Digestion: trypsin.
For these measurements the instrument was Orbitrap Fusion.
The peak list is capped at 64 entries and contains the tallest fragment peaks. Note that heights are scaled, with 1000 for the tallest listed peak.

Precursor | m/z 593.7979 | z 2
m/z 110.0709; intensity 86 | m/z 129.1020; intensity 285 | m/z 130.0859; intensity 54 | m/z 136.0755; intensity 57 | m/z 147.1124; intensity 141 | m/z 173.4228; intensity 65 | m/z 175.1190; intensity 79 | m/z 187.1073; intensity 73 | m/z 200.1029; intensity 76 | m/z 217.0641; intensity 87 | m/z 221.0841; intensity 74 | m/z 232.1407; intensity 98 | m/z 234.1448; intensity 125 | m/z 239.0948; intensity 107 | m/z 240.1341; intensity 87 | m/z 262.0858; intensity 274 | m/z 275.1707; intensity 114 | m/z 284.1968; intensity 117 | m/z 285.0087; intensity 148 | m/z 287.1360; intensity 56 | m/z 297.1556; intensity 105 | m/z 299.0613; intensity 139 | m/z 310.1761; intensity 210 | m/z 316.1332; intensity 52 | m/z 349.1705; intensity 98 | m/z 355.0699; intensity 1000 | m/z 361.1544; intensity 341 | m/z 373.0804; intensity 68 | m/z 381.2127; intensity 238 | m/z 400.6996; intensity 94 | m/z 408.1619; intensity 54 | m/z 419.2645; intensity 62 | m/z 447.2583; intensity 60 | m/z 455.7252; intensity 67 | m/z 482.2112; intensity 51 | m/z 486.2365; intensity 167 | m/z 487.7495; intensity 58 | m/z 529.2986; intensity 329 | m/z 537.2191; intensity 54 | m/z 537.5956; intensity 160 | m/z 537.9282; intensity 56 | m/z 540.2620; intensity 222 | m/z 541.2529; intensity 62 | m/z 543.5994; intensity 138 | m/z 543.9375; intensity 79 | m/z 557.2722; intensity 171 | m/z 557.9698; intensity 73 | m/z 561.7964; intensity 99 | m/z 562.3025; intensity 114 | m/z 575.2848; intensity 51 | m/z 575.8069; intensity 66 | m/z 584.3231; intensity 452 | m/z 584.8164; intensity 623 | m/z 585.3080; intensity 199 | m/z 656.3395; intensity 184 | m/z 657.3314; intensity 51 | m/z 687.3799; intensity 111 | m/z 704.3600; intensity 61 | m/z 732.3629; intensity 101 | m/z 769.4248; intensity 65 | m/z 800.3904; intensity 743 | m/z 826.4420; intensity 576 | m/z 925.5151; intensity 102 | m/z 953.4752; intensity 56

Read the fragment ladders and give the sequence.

For the precursor at m/z 593.7979 in charge state 2+, the neutral mass is 1185.581 Da.

With water plus a proton (19.018) as the starting point, the y ladder from the C-terminus reads:
y1 147.1124: +128.0946 = K
y2 234.1448: +87.0324 = S
y3 349.1705: +115.0257 = D
y4 486.2365: +137.0660 = H
y5 557.2722: +71.0357 = A
y6 656.3395: +99.0673 = V
y7 769.4248: +113.0853 = L/I
y8 826.4420: +57.0172 = G
y9 925.5151: +99.0731 = V
Gap between the last y ion and the whole peptide (MH+): 261.07 = perhaps M(+15.99) + N (order unknown)

We read the b series from the N-terminus, starting from a proton (1.007):
b2 262.0858: +261.0785 = perhaps M(+15.99) + N (order unknown)
b3 361.1544: +99.0686 = V

Together the steps give [gap 261.0785]VGLVAHDSK, with each open stretch written as its mass. I and L are not distinguished.

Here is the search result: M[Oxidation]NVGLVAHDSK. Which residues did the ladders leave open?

M[Oxidation]N weighs 261.078, for the gap of 261.0785.
Total: 1185.581 Da calculated, 1185.581 Da from the precursor.

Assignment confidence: confident
Assignments:
147.1124 → y1
234.1448 → y2
349.1705 → y3
486.2365 → y4
557.2722 → y5
656.3395 → y6
769.4248 → y7
826.4420 → y8
925.5151 → y9
262.0858 → b2
361.1544 → b3
129.1020 → y1-H2O
130.0859 → y1-NH3
297.1556 → b3-CH4SO
561.7964 → precursor-CH4SO^2+
284.1968 → internal-LVA
110.0709 → imm H
562.3025 → precursor-CH4SO^2+ M+1